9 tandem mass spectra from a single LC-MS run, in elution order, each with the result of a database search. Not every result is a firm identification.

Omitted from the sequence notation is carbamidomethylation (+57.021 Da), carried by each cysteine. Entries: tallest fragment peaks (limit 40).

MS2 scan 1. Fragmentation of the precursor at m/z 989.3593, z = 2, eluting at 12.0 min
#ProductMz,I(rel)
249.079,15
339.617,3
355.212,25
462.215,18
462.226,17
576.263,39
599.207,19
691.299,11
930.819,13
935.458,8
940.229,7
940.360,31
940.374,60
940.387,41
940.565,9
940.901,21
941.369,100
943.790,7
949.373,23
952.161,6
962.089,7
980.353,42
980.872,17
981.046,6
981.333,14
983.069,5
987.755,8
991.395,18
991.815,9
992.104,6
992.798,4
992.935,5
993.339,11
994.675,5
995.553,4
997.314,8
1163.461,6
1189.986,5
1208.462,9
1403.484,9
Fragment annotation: 462.215 -> y4, 576.263 -> y5, 599.207 -> b6, 691.299 -> y6, 940.374 -> precursor-98(2+), 980.353 -> precursor-18(2+)
First choice: (pyro)-QNGSNDSDRY(ph)SDNEEGK
Confidence: 40%
Alternative assignments: (pyro)-QNGSNDS(ph)DRYSDNEEGK (25%); (pyro)-QNGSNDSDRYS(ph)DNEEGK (20%)
The site of the modification is ambiguous.

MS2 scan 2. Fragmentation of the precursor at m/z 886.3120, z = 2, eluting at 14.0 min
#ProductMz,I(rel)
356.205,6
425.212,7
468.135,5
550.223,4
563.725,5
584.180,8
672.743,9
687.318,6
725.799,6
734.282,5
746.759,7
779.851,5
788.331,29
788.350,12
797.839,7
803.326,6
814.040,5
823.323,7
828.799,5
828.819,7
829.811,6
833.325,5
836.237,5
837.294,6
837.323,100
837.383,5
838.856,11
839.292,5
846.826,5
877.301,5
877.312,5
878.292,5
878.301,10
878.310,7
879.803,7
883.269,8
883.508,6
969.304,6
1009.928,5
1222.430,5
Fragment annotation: 425.212 -> y3, 550.223 -> b4, 734.282 -> b6-98, 828.799 -> y13(2+), 837.323 -> precursor-98(2+), 877.301 -> precursor-18(2+), 969.304 -> b7
First choice: DRDYS(ph)DHPS(ph)GGSYR
Confidence: 55%
Alternative assignments: DRDYS(ph)DHPSGGS(ph)YR (20%); DRDYS(ph)DHPSGGSY(ph)R (5%)
The site of the modification is ambiguous.

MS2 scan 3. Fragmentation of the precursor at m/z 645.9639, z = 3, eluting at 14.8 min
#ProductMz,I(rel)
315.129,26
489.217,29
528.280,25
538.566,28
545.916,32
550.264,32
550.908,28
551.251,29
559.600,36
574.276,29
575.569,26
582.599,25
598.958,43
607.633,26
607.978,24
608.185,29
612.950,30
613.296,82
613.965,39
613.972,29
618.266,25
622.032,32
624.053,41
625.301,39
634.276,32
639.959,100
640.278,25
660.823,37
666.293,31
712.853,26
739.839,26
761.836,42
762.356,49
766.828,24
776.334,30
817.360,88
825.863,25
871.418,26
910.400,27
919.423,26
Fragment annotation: 613.296 -> precursor-98(3+), 625.301 -> y11(2+), 639.959 -> precursor-18(3+), 640.278 -> precursor-17(3+), 660.823 -> y12(2+), 666.293 -> y6, 712.853 -> y14-98(2+), 761.836 -> y14(2+), 817.360 -> y15-17(2+), 825.863 -> y15(2+), 910.400 -> y17-17(2+)
First choice: VGEQDSAPTQEKPTS(ph)PGK
Confidence: 80%
Alternative assignments: VGEQDSAPTQEKPT(ph)SPGK (10%)
The site of the modification is ambiguous.

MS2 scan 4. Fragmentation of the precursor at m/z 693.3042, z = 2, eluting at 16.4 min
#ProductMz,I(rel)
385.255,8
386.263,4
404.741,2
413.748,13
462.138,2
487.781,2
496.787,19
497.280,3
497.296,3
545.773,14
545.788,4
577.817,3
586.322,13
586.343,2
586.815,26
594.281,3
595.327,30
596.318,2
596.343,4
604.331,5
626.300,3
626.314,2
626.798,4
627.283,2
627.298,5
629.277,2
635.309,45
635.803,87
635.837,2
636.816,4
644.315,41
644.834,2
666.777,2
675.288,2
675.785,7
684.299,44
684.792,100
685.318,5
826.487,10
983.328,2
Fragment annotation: 385.255 -> y3, 404.741 -> y7-18(2+), 413.748 -> y7(2+), 462.138 -> b4-98, 496.787 -> y9-98(2+), 545.773 -> y9(2+), 629.277 -> y10(2+), 644.315 -> precursor-98(2+), 684.299 -> precursor-18(2+), 684.792 -> precursor-17(2+), 826.487 -> y7, 983.328 -> b8-18
First choice: QS(ph)PS(ph)PSTRPIR
Confidence: 90%
Calculated mass: 1384.5901 Da
Backbone bonds with an ion: 4 of 10
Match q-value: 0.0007

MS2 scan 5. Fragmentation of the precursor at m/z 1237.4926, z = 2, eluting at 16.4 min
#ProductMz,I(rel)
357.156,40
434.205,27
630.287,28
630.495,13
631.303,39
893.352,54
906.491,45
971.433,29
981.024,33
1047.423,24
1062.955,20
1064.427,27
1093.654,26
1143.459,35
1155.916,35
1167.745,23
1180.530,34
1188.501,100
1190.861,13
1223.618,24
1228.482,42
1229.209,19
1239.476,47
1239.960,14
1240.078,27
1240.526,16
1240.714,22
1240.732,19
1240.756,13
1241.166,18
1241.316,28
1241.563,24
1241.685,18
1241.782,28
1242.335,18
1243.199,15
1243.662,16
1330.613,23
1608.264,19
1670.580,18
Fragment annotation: 357.156 -> b6, 434.205 -> y4, 630.287 -> b9, 1143.459 -> y28-17(2+), 1188.501 -> precursor-98(2+), 1228.482 -> precursor-18(2+), 1330.613 -> b19
First choice: GGGAGGSSVGTGGGGTGGVGGGAGS(ph)EDSGDR
Confidence: 25%
Alternative assignments: GGGAGGSSVGTGGGGT(ph)GGVGGGAGSEDSGDR (20%); GGGAGGSSVGT(ph)GGGGTGGVGGGAGSEDSGDR (5%)
The site of the modification is ambiguous.

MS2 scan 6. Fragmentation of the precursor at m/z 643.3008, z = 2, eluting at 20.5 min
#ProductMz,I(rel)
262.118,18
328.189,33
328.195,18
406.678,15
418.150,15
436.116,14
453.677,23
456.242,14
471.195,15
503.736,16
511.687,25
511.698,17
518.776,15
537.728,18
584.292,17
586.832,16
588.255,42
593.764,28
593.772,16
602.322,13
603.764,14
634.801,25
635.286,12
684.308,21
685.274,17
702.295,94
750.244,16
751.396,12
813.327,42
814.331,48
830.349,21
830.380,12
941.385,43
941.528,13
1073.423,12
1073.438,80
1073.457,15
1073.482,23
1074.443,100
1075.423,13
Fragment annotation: 328.189 -> b3, 418.150 -> y2, 456.242 -> b4, 471.195 -> y7-17(2+), 588.255 -> y4, 593.764 -> y9(2+), 685.274 -> y5-17, 702.295 -> y5, 813.327 -> y6-17, 830.349 -> y6, 941.385 -> y7-17, 1073.438 -> y8, 1074.443 -> y8 isotope
First choice: VIDQQNGLY(ph)R
Confidence: 99%
Calculated mass: 1284.5864 Da
Backbone bonds with an ion: 7 of 9
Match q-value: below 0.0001

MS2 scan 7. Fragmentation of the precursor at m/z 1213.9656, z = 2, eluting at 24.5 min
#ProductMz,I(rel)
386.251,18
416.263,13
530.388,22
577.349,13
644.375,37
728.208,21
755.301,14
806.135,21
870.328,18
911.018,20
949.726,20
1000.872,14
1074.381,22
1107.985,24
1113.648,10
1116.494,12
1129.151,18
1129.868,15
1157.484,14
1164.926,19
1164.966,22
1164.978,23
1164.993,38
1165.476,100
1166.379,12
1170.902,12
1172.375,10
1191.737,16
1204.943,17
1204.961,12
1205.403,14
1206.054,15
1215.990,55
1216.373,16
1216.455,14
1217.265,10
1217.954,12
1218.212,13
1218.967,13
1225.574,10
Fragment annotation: 386.251 -> b3, 416.263 -> y3, 644.375 -> y5, 755.301 -> b6, 870.328 -> b7, 1164.978 -> precursor-98(2+), 1166.379 -> b9, 1204.961 -> precursor-18(2+)
First choice: RKTSS(ph)DDES(ph)EEDEDDLLQR
Confidence: 40%
Alternative assignments: RKTS(ph)SDDES(ph)EEDEDDLLQR (35%); RKT(ph)SSDDES(ph)EEDEDDLLQR (10%)
The site of the modification is ambiguous.

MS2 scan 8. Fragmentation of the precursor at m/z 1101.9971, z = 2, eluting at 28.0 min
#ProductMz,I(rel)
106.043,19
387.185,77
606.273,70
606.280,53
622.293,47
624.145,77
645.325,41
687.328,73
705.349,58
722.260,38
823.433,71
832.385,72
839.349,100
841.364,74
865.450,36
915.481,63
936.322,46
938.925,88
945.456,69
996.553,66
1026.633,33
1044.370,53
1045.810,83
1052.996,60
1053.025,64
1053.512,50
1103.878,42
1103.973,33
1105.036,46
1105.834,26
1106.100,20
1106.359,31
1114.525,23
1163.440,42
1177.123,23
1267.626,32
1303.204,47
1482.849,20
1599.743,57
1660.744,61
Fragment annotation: 606.273 -> y5, 622.293 -> b6-18, 687.328 -> y6-18, 705.349 -> y6, 915.481 -> y8, 936.322 -> b8, 1052.996 -> precursor-98(2+), 1660.744 -> y15
First choice: TPESQPDT(ph)PPGTPLVSQDEK
Confidence: 55%
Alternative assignments: T(ph)PESQPDTPPGTPLVSQDEK (15%); TPESQPDTPPGT(ph)PLVSQDEK (15%)
The site of the modification is ambiguous.

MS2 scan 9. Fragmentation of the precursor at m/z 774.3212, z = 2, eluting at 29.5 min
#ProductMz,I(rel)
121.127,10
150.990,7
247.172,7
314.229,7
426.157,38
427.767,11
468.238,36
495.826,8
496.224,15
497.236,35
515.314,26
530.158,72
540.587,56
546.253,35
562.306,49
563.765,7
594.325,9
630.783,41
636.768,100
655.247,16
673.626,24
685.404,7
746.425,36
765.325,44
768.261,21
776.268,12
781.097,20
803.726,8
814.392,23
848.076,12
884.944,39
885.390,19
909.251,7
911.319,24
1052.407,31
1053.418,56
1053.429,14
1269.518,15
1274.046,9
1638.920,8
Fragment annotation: 765.325 -> precursor-18(2+), 885.390 -> b8, 1052.407 -> y7
First choice: VGMAHPYESWY(ph)K
Confidence: 30%
Alternative assignments: VGMAHPYES(ph)WYK (30%)
The site of the modification is ambiguous.

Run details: Derived from Homo sapiens. Experimental condition: strain: HEK293T; material: cell lysate; extract: TiO2 phosphopeptide enrichment. Peptides were produced with trypsin as the protease.